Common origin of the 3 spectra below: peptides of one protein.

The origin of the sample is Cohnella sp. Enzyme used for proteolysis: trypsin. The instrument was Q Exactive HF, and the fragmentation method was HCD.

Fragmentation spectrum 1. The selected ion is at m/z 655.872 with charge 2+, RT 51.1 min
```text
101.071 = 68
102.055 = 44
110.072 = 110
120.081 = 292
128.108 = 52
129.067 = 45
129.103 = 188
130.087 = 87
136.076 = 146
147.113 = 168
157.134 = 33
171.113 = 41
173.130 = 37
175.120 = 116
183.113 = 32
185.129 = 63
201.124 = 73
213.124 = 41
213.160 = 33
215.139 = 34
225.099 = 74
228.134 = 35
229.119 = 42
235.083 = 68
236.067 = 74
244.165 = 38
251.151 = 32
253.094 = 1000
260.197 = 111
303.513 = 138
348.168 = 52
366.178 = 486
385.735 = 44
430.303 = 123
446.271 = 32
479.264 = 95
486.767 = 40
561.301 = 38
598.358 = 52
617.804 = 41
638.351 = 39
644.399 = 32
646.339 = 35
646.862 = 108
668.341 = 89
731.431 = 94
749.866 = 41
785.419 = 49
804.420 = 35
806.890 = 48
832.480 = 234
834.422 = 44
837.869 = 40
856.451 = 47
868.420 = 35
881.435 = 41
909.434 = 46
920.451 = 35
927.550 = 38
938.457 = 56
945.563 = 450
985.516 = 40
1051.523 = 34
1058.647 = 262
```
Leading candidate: DHILTSVDGILK
Posterior probability: 99%
Annotated peaks:
110.072,imm(H)
129.103,y1-H2O
130.087,y1-NH3
147.113,y1
171.113,internal-GI
215.139,internal-LT
225.099,a2
235.083,b2-H2O
251.151,internal-HI
253.094,b2
260.197,y2
348.168,b3-H2O
366.178,b3
430.303,y4
479.264,b4
598.358,y11 2+
644.399,y6
646.862,prec-H2O 2+
731.431,y7
832.480,y8
881.435,b8
920.451,b9-H2O
927.550,y9-H2O
938.457,b9
945.563,y9
1058.647,y10

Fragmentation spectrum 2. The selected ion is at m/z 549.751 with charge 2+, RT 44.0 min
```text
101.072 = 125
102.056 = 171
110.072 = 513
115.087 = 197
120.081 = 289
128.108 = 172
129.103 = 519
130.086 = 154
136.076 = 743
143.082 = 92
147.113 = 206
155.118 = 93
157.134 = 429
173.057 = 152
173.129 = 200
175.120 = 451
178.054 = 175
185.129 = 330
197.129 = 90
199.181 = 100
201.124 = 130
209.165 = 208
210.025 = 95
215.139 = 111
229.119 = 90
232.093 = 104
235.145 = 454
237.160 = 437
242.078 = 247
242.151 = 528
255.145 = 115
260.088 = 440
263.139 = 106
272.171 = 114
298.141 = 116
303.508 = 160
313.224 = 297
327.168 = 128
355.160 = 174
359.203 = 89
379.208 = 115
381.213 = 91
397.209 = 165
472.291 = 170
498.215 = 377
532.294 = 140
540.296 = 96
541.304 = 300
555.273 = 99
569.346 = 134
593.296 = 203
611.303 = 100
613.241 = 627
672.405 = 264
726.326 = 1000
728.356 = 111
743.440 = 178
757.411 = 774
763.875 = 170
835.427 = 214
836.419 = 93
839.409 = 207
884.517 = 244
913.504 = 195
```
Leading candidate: DGSILDYC(+57.02)R
Posterior probability: 99%
Annotated peaks:
136.076,imm(Y)
173.057,b2
175.120,y1
232.093,a3
242.078,b3-H2O
260.088,b3
355.160,b4-H2O
498.215,y3
613.241,y4
726.326,y5
839.409,y6

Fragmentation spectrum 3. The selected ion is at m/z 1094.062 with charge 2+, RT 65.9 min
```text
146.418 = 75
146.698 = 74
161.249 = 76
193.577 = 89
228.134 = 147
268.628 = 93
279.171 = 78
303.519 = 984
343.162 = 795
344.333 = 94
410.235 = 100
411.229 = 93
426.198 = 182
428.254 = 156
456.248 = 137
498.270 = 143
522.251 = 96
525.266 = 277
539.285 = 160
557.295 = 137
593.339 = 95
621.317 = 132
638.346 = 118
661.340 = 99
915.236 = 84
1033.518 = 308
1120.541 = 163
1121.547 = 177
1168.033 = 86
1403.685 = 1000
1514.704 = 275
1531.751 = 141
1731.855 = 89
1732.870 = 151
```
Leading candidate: LNDITVQPWSPFQYGFFK
Posterior probability: 90%
Annotated peaks:
228.134,b2
343.162,b3
428.254,a4
456.248,b4
498.270,y4
539.285,b5-H2O
557.295,b5
638.346,b6-H2O
661.340,y5
1033.518,y8
1120.541,y9
1121.547,y9 13C
1403.685,y11
1514.704,y12-NH3
1531.751,y12
1731.855,y14
1732.870,y14 13C

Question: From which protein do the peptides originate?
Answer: Aldo/keto reductase family oxidoreductase (KB449_33520, A0ABT6TSR2, Cohnella hashimotonis).

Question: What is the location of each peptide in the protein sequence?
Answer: DHILTSVDGILK (93-104), DGSILDYCR (197-205), LNDITVQPWSPFQYGFFK (206-223).

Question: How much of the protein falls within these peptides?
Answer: 13% coverage, from 39 of 305 residues.